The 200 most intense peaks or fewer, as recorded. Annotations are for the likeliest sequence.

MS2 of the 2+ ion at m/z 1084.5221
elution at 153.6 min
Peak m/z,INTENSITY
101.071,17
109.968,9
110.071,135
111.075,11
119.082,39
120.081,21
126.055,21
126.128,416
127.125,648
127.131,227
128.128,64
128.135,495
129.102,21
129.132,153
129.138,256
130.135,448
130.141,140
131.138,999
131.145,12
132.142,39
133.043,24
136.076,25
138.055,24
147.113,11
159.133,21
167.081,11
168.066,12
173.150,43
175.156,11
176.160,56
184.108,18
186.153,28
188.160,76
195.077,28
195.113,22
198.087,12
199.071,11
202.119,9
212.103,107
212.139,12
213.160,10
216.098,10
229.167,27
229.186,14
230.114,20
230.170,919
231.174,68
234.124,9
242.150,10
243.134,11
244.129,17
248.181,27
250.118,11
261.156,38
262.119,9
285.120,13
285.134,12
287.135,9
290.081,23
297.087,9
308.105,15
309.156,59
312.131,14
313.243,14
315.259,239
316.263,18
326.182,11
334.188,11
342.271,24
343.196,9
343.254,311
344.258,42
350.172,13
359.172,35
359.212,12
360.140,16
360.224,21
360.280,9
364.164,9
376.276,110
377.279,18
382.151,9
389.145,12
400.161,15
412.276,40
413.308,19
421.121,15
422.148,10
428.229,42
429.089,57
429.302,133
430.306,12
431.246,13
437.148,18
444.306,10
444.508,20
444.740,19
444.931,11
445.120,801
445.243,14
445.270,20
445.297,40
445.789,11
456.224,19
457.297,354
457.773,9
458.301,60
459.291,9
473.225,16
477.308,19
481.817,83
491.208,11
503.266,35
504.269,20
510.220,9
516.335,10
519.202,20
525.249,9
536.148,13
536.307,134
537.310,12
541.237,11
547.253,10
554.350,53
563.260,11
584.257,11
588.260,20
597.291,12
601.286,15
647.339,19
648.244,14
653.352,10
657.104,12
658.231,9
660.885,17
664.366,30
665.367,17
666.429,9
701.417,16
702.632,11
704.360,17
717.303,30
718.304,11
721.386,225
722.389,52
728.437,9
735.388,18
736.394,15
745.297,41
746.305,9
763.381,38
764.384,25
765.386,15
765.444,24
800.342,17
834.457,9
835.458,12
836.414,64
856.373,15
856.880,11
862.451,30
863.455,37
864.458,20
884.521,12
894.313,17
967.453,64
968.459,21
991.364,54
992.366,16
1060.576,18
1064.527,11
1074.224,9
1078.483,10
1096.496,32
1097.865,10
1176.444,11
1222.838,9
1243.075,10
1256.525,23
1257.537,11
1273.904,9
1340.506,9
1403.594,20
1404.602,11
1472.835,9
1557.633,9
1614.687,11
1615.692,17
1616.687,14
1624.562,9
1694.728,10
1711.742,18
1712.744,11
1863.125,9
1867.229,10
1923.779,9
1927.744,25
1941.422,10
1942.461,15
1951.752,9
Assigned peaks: 376.276 (y1 +K[+229.1629]), 536.307 (y2 +C[+57.0215]), 664.366 (y3 +Q), 721.386 (y4 +G), 836.414 (y5 +D), 967.453 (y6 +M), 1096.496 (y7 +E), 1256.525 (y8 +C[+57.0215]), 1403.594 (y9 +F), 1614.687 (y11 +PN), 1711.742 (y12 +P), 856.373 (y12(2+)), 343.254 (b1 +[+229.1629]-L), 457.297 (b2 +N), 554.350 (b3 +P), 765.444 (b5 +PN), 647.339 (y3-NH3), 704.360 (y4-NH3), 1078.483 (y7-H2O), 1694.728 (y12-NH3), 315.259 (a1), 429.302 (a2), 309.156 (int NPP), 359.172 (int PNF), 421.121 (int C[+57.0215]EM), 422.148 (int NFC[+57.0215]), 437.148 (int FC[+57.0215]E), 456.224 (int PPNF), 519.202 (int PNFC[+57.0215]), 536.148 (int C[+57.0215]EMD), 648.244 (int PNFC[+57.0215]E), 745.297 (int PPNFC[+57.0215]E), 101.071 (imm. Q), 120.081 (imm. F), 133.043 (imm. C(cam)), 230.170 (cleaved tag), 126.128 (reporter), 127.125 (reporter), 127.131 (reporter), 128.128 (reporter), 128.135 (reporter), 129.132 (reporter), 129.138 (reporter), 130.135 (reporter), 130.141 (reporter), 131.138 (reporter), 131.145 (reporter), 132.142 (reporter iso1), 231.174 (cleaved tag iso1), 316.263 (a1 iso1), 344.258 (b1 iso1), 377.279 (y1 iso1), 430.306 (a2 iso1), 458.301 (b2 iso1), 537.310 (y2 iso1), 665.367 (y3 iso1), 722.389 (y4 iso1), 746.305 (int PPNFC[+57.0215]E iso1), 856.880 (y12(2+) iso1), 968.459 (y6 iso1), 1257.537 (y8 iso1), 1404.602 (y9 iso1), 1615.692 (y11 iso1), 1616.687 (y11 iso2), 1712.744 (y12 iso1)
Possible identities:
1. [+229.1629]-LNPPNFC[+57.0215]EMDGQC[+57.0215]K[+229.1629] (firm)
Chemical formula: C86[13C]8H148N22[15N]2O28S3
Backbone bonds with an ion: 12 of 13
Protein match: Antileukoproteinase (SLPI, P03973)
Location: 99-112
Termini: one end was not made by the enzyme

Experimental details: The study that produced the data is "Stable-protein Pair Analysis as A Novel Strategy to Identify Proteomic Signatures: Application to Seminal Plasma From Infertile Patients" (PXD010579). Sample origin: Homo sapiens. Sample details: material: seminal plasma. Cleaved with trypsin. The mass spectrometer used was LTQ Orbitrap Velos, with HCD as the fragmentation method.